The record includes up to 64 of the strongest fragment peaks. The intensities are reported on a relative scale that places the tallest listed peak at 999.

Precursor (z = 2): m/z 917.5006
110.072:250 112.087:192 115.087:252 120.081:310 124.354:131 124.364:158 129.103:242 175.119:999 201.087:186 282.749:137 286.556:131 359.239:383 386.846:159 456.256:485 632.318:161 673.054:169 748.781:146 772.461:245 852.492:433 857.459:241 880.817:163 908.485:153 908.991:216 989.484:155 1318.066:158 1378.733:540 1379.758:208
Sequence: EAVRPQLVQHTSEALR
Assignment confidence: high
Modifications: none
Molecular formula: C78H132N26O25
Bond coverage: 4 of 15
Marked peaks: imm. H 110.072, imm. R-NH3 112.087, y1 175.119, b2 201.087, y3 359.239, b4 456.256, precursor-H2O++ 908.485, precursor-NH3++ 908.991, y12 1378.733

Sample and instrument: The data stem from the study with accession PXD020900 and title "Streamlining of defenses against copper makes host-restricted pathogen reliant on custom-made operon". Sampled organism(s): Bordetella bronchiseptica. Conditions of this sample: material: cells; medium: Stainer-Scholte medium. enzyme=trypsin. The mass spectrometer used for acquisition was Q Exactive.